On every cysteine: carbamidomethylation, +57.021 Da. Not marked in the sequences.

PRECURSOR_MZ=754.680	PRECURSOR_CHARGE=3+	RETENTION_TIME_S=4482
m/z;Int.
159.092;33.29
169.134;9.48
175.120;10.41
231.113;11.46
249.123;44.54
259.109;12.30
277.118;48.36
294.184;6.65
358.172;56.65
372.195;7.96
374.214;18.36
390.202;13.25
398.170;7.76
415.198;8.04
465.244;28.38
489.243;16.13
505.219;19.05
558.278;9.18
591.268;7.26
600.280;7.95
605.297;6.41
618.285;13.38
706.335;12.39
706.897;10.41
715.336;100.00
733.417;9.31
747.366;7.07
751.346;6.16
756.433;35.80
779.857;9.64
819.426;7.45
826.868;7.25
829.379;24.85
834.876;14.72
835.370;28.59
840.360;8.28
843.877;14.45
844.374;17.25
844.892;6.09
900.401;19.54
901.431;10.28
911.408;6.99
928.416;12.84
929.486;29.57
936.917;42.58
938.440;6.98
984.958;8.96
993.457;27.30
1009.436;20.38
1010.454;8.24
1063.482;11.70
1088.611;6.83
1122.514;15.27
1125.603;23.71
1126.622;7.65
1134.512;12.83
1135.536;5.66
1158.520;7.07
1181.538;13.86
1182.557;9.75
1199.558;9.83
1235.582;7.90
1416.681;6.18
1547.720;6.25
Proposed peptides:
  EFLWQEGHTAYANPEDAQR: very strong, 99%
Modifications: none | Elemental formula: C100H140N28O33 | Matched intensity: 66% | Protein match: Glutamyl-tRNA synthetase (WBGene00281812, A0A2A6BUB6) | Location: 1254-1272 | Taxon: Pristionchus pacificus
Peak assignments:
715.336 → y_6+
358.172 → y_6++
277.118 → b_2+
249.123 → a_2+
936.917 → y_16++
159.092 → immonium W
835.370 → y_15-NH3++
993.457 → y_17++
829.379 → y_7+
1009.436 → b_8-H2O+
374.214 → y_3+
844.374 → y_15++ isotope
489.243 → y_4+
834.876 → y_15-H2O++
843.877 → y_15++
1181.538 → b_10-H2O+
618.285 → y_5+
390.202 → b_3+
928.416 → y_16-NH3++
1134.512 → y_10+
259.109 → b_2-H2O+
1063.482 → y_9+
175.120 → y_1+
1199.558 → b_10+
779.857 → y_14++
558.278 → b_4-H2O+
984.958 → y_17-NH3++
1010.454 → b_8-NH3+
415.198 → y_7++
372.195 → b_3-H2O+
600.280 → b_10++
1235.582 → y_11+
591.268 → b_10-H2O++

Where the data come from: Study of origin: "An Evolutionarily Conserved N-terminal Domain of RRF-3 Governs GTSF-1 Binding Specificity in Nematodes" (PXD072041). Species in the dataset: Caenorhabditis briggsae and Pristionchus pacificus. Conditions of this sample: material: whole animals (gravid adults); genotype: wild type; treatment: IgG control (rabbit IgG); time: adult; extract: immunoprecipitation. Digestion enzyme: trypsin. The peptide ions were fragmented by HCD; the mass spectrometer was Q Exactive Plus.